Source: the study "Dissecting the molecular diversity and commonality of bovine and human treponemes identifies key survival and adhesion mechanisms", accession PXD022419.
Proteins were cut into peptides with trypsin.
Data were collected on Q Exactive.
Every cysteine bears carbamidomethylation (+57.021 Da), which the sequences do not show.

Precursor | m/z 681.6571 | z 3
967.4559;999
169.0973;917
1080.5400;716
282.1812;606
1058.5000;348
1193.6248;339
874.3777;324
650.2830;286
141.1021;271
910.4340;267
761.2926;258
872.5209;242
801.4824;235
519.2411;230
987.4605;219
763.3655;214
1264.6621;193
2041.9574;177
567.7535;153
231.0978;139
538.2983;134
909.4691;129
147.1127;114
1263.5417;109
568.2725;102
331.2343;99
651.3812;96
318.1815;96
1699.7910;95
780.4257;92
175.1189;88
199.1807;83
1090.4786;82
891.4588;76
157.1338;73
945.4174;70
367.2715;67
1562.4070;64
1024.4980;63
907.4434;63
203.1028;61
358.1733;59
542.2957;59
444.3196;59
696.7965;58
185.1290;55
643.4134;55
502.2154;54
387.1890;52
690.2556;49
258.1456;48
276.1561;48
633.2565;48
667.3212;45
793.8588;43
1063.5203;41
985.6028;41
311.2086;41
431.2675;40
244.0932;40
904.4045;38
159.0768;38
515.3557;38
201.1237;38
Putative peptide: TELINELPADEEISIYR with a calcium ion in place of two protons (+37.947 Da) (unlocalised) (0.40) / other (0.60)
Peak annotations: 175.12 = y1; 203.10 = a2; 231.10 = b2; 538.30 = y4; 651.38 = y5; 780.43 = y6; 793.86 = y13^2+; 891.46 = y7-H2O; 909.47 = y7; 1024.50 = y8; 1263.54 = b11; 1699.79 = y14